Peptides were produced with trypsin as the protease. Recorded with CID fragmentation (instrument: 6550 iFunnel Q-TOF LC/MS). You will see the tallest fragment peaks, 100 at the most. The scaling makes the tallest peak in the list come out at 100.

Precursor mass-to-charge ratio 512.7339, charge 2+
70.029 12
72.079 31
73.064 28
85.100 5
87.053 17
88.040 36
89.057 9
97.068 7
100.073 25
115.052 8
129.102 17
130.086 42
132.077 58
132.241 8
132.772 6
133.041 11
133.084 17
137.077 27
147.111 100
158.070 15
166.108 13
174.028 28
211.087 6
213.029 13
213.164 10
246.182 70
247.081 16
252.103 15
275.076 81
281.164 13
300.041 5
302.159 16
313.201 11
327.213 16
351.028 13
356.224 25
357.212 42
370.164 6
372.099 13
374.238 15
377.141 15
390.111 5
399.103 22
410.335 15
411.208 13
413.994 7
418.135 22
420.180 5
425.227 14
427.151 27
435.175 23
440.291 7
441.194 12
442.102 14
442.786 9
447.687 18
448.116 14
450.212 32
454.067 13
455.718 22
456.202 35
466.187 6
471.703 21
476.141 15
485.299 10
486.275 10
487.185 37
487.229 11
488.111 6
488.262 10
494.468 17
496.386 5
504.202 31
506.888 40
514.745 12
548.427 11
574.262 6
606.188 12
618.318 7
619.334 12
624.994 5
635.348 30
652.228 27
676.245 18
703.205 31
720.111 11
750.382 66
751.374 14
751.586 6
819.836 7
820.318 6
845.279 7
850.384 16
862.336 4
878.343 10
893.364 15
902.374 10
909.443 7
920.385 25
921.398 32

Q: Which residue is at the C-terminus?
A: K = lysine.

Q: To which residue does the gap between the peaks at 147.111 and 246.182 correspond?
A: The gap is 99.071, which matches valine (V), residue mass 99.068.

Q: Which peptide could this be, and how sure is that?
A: NC[+57.0215]DNFQVK
Chance of being right: 90%

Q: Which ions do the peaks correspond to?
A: 72.079 is immonium V; 88.040 is immonium D; 129.102 is y1-H2O; 130.086 is y1-NH3; 133.041 is immonium C(cam); 147.111 is y1; 246.182 is y2; 275.076 is b2; 357.212 is y3-NH3; 372.099 is b3-H2O; 374.238 is y3; 390.111 is b3; 618.318 is y5-NH3; 635.348 is y5; 750.382 is y6; 878.343 is b7

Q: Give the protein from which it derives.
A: Aconitate hydratase (L484_001993, W9RLC6, Morus notabilis), residues 115 to 122.

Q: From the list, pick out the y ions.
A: y1, y2, y3, y5 and y6.